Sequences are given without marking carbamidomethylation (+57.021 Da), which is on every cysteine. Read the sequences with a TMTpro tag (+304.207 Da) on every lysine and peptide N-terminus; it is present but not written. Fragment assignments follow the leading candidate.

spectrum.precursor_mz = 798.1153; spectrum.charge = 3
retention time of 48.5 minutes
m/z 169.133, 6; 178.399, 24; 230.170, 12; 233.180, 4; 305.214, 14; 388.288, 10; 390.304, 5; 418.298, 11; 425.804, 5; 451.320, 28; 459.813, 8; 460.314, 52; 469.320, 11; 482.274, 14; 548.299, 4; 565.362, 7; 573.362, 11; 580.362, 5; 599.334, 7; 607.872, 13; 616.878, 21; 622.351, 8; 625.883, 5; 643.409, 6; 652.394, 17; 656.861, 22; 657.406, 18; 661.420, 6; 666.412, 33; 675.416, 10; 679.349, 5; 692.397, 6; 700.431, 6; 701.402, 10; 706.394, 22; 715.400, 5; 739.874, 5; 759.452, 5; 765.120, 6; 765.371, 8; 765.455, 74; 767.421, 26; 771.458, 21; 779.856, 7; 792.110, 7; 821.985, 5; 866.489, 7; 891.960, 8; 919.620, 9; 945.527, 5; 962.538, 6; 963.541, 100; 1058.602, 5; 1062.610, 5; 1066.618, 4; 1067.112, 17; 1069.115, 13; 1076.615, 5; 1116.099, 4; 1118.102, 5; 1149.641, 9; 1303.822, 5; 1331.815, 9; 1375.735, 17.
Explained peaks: 451.320 -> y1, 565.362 -> y2, 652.394 -> y3, 767.421 -> y4, 866.489 -> y5, 963.541 -> y6, 482.274 -> y6(2+), 1062.610 -> y7, 1149.641 -> y8, 1375.735 -> y10, 418.298 -> b1, 425.804 -> b2(2+), 622.351 -> b5(2+), 715.400 -> b7(2+), 945.527 -> y6-18, 919.620 -> b3-98, 460.314 -> b3-98(2+), 573.362 -> b5-98(2+), 616.878 -> b6-98(2+), 656.861 -> b6-18(2+), 1331.815 -> b7-98, 666.412 -> b7-98(2+), 706.394 -> b7-18(2+), 821.985 -> b10-98(2+), 390.304 -> a1, 765.455 -> prec-98(3+), 792.110 -> prec-18(3+), 305.214 -> whole tag
Peptide call: IKS(ph)PESVPVDSNK 0.99
PTMs: phosphorylation on S3; Chemical formula: C84[13C]21H178N19[15N]6O34P; Calculated monoisotopic mass: 2391.3232 Da; Intensity explained: 65%; Backbone bonds with an ion: 11 of 12; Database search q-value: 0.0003; Protein: ATPase family AAA domain-containing protein 5 (ATAD5, Q96QE3); Measured neutral mass: 2391.324 Da; Order not shown by the fragments: P4-E5

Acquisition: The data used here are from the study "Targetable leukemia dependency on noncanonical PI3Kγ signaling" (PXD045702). Source species: Homo sapiens. Recorded for this sample: extract: phosphopeptide enrichment (Fe-NTA). The peptides come from proteins digested with trypsin. Instrument and fragmentation method: Orbitrap Fusion Lumos, HCD.